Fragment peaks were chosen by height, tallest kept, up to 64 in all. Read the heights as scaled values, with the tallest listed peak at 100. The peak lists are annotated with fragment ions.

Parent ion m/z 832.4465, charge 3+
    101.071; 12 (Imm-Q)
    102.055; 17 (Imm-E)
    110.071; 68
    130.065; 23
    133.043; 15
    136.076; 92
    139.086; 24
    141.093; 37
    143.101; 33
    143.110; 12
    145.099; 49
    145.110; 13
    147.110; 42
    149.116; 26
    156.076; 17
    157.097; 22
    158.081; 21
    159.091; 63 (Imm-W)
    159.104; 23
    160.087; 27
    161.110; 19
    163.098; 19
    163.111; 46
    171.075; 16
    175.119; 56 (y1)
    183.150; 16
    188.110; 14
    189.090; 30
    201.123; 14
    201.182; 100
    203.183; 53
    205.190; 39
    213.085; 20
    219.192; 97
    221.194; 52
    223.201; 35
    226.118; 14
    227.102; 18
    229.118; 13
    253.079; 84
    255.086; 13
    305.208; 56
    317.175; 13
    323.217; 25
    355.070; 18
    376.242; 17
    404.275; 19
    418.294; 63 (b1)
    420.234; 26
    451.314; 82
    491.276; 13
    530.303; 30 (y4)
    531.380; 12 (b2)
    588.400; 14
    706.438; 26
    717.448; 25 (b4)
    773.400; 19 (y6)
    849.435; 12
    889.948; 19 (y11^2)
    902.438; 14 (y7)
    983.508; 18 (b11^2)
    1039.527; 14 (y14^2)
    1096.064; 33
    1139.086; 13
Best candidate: (+304.21)-LLADK(+304.21)WEEEQDINQR
Estimated confidence: 0.99
Mods: an iTRAQ 8-plex tag on the N-terminus and an iTRAQ 8-plex tag on K5
Chemical formula: C95[13C]14H175N29[15N]2O35
Monoisotopic mass: 2494.3277 Da
Error: -4.0 ppm
Matched intensity: 18%
Bonds covered: 7 of 14
Precursor neutral mass: 2494.318 Da
Order not shown by the fragments: A3-D4, K5-E8, Q10-D11, I12-Q14

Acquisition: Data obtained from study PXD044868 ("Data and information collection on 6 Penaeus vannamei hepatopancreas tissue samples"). Sample from Penaeus vannamei. Recorded for this sample: material: hepatopancreas; treatment: white spot syndrome virus infection; time: 12 h post infection. For digestion, trypsin was used. Acquisition instrument: Q Exactive HF.